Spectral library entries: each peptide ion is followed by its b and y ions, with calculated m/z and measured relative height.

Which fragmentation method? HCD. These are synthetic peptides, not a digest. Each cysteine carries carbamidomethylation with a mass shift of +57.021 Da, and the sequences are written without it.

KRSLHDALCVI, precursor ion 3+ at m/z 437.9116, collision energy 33
132.102	36	y1
231.170	5	y2
311.693	5	b5++
369.206	25	b6++
404.725	100	b7++
461.267	83	b8++
485.319	2	b4
541.282	34	b9++
590.816	3	b10++
622.378	7	b5
737.405	11	b6
808.442	8	b7
921.526	11	b8

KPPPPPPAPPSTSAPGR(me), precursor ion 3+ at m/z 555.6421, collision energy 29
189.135	2	y1
226.155	2	b2
259.160	7	b5++
307.687	9	b6++
343.209	6	y3
356.213	5	b7++
391.732	5	b8++
393.709	10	y8++
414.246	2	y4
420.261	2	b4
440.258	4	b9++
442.235	100	y9++
501.278	4	y5
602.326	5	y6
671.859	2	y14++
689.358	8	y7
720.386	3	y15++
782.456	45	b8
786.410	30	y8
883.463	7	y9

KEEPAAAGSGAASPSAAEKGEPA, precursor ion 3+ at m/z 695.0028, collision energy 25
187.108	81	y2
258.145	1	b2
377.690	1	b8++
387.187	4	b3
449.717	5	b10++
478.738	64	y10++
485.235	23	b11++
501.267	2	y5
520.754	20	b12++
522.254	15	y11++
555.277	9	b5
564.270	27	b13++
612.796	2	b14++
626.314	6	b6
630.309	5	y6
656.312	2	b15++
665.318	1	y15++
691.831	2	b16++
697.352	8	b7
701.346	10	y7
729.347	1	y17++
754.373	2	b8
772.384	6	y8
841.405	4	b9
859.416	8	y9
884.429	4	b20++
898.427	9	b10
948.950	100	b21++
956.468	48	y10
969.464	13	b11
1040.501	14	b12
1043.500	12	y11
1114.537	4	y12
1127.533	27	b13

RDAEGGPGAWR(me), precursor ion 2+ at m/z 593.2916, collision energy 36
189.135	100	y1
272.135	29	b2
300.666	3	y5++
342.159	2	b7++
343.172	3	b3
370.670	3	b8++
375.214	3	y2
406.188	3	b9++
472.215	22	b4
529.237	8	b5
586.258	25	b6
600.325	14	y5
657.347	14	y6
714.368	48	y7
740.332	28	b8
811.369	73	b9
843.411	16	y8
914.448	50	y9
997.449	35	b10
1029.475	29	y10

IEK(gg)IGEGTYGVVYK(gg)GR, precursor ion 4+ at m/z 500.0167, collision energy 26
175.119	3	y1
232.140	20	y2
237.643	2	y3++
243.134	17	b2
299.682	2	b4++
319.174	26	y4++
328.192	1	b5++
352.526	2	y8+++
368.709	24	y5++
386.208	1	y9+++
392.714	3	b6++
418.243	3	y6++
421.224	2	b7++
446.754	5	y7++
471.748	4	b8++
474.278	37	y3
485.272	11	b3
528.285	15	y8++
553.280	3	b9++
578.809	5	y9++
581.791	12	b10++
585.644	4	y14+++
598.356	7	b4
607.320	11	y10++
608.316	6	b15+++
628.659	5	y15+++
631.325	5	b11++
637.342	100	y4
655.377	4	b5
671.841	6	y11++
700.352	14	y12++
736.410	48	y5
756.894	1	y13++
784.420	4	b6
835.478	5	y6
841.441	4	b7
892.500	14	y7
942.489	3	b8
1055.563	3	y8
1105.552	2	b9
1162.574	8	b10
1261.642	3	b11

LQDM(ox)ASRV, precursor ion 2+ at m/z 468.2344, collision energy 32
242.150	27	b2
274.187	4	y2
290.150	2	y5++
357.177	6	b3
361.219	17	y3
409.695	2	b7++
411.692	6	y7++
432.257	26	y4
579.292	25	y5
694.319	100	y6
822.377	20	y7

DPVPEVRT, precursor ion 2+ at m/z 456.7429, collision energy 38
213.087	31	b2
276.167	1	y2
301.169	6	y5++
312.155	3	b3
375.235	10	y3
504.278	7	y4
601.330	100	y5
700.399	10	y6

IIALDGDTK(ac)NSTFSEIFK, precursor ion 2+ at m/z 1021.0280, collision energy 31
147.113	13	y1
227.175	100	b2
294.181	37	y2
298.213	99	b3
407.265	17	y3
411.297	4	b4
526.324	5	b5
536.308	10	y4
623.340	27	y5
698.372	3	b7
770.408	20	y6
799.420	2	b8
871.456	15	y7
958.488	24	y8
1072.531	36	y9
1242.636	16	y10
1343.684	17	y11
1458.711	7	y12
1515.733	20	y13
1630.760	17	y14
1743.844	4	y15
1814.881	5	y16

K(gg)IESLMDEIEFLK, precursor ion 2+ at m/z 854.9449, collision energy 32
147.113	19	y1
260.197	17	y2
356.229	28	b2
407.265	27	y3
485.272	27	b3
536.308	25	y4
649.392	17	y5
685.388	14	b5
778.435	16	y6
893.461	26	y7
1024.502	38	y8
1060.498	12	b8
1137.586	22	y9
1224.618	40	y10
1353.661	100	y11
1466.745	19	y12

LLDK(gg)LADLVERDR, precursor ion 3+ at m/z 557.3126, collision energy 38
175.119	24	y1
223.627	2	y3++
227.175	14	b2
290.146	3	y2
337.683	1	y5++
342.202	4	b3
394.225	37	y6++
446.247	2	y3
451.738	6	y7++
487.257	27	y8++
543.799	42	y9++
575.290	1	y4
584.340	3	b4
664.868	49	y10++
674.358	2	y5
722.381	100	y11++
778.923	45	y12++
787.442	11	y6
973.506	2	y8

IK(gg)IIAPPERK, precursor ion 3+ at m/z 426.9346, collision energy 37
147.113	2	y1
265.158	5	y4++
303.214	10	y2
313.685	15	y5++
356.229	19	b2
432.257	6	y3
469.313	26	b3
529.309	100	y4
582.397	8	b4
626.362	45	y5
653.434	8	b5
697.399	15	y6
810.483	5	y7
923.567	2	y8

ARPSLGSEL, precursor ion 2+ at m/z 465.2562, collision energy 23
132.102	42	y1
228.146	17	b2
261.145	8	y2
291.672	2	b6++
335.188	8	b7++
348.177	3	y3
399.709	19	b8++
405.198	3	y4
412.230	3	b4
518.282	1	y5
525.314	16	b5
582.336	23	b6
669.368	44	b7
702.367	17	y7
798.410	100	b8